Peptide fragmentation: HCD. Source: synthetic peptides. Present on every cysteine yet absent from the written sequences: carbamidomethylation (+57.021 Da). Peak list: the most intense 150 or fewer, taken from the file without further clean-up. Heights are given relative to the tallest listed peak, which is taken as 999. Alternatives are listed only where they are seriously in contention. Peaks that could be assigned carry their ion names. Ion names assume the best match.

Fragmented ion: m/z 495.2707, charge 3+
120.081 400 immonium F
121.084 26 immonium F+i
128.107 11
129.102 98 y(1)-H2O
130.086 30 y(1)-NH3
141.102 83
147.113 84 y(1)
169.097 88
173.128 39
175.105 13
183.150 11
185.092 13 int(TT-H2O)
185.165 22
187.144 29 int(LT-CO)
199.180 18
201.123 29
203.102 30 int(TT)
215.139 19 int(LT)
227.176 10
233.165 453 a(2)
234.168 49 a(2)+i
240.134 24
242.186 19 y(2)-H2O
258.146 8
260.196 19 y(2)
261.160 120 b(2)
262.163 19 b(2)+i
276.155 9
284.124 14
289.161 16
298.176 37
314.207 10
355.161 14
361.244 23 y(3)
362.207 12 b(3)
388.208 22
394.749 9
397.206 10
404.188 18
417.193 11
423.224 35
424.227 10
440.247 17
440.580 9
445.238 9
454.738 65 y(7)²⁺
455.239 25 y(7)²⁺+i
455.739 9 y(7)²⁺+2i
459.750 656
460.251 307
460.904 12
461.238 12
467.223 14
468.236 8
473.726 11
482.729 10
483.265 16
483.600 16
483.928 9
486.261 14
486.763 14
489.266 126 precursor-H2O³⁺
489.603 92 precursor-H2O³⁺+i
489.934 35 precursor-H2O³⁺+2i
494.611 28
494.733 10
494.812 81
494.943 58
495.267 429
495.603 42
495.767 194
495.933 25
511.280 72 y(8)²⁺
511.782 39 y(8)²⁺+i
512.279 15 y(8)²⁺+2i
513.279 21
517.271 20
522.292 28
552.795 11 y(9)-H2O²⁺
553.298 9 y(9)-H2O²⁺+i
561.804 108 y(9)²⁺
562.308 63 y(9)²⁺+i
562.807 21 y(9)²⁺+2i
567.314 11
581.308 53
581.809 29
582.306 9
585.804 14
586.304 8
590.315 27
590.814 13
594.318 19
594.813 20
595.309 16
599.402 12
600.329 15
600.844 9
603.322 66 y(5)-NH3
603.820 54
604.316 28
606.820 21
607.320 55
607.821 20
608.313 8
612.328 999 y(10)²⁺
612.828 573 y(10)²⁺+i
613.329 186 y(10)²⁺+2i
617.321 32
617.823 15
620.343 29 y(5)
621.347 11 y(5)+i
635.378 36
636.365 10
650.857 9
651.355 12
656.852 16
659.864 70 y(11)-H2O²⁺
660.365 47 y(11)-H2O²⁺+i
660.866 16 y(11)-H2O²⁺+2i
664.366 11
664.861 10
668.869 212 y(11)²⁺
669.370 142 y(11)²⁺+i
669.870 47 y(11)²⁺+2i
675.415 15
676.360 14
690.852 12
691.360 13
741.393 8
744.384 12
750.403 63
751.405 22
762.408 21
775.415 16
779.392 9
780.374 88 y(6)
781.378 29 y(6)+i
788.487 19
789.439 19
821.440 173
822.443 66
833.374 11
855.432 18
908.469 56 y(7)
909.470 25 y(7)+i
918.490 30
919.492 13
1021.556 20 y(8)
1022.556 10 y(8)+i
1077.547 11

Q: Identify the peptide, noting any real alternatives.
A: FLTTIKCMQTIK (99%)

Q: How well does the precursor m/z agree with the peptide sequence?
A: Expected m/z 495.2719; deviation -2.4 ppm.

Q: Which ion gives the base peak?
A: m/z 612.328, ion y(10)²⁺, the last 10 residues (TTIKCMQTIK), charge 2+.